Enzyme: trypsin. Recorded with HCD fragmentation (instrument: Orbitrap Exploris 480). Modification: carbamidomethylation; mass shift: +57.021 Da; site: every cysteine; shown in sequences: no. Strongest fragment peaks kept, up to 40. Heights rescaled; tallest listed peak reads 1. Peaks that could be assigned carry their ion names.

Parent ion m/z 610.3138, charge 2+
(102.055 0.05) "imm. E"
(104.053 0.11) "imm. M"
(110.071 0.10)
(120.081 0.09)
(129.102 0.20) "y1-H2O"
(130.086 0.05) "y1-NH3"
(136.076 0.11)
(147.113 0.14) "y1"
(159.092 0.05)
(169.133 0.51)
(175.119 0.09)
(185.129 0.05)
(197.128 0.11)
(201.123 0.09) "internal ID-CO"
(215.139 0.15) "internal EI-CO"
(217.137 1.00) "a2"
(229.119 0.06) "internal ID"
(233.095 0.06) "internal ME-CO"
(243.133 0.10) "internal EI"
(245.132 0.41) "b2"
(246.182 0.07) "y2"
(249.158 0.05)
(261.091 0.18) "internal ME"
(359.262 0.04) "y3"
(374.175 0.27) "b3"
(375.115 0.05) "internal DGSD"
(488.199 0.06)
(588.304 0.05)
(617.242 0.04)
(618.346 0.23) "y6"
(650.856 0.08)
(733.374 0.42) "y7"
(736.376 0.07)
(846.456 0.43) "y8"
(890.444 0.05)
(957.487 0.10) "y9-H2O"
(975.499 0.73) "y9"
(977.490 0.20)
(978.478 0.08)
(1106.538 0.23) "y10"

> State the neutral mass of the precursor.
Neutral mass: 1218.613 Da; formula: (m/z − 1.00728) × 2.

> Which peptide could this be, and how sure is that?
IMEIDGSDIVK 99%

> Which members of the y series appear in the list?
y1, y2, y3, y6, y7, y8, y9 and y10.

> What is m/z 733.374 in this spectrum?
The ion observed at m/z 733.374 is y7. It represents the last 7 residues (DGSDIVK), charge 1+.

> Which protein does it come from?
Aspartokinase (aspC, Q1MBB0, Rhizobium johnstonii), residues 120 to 130 (shared; other genes: 4).

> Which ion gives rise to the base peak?
The ion a2 accounts for m/z 217.137: the first 2 residues (IM), charge 1+, minus CO.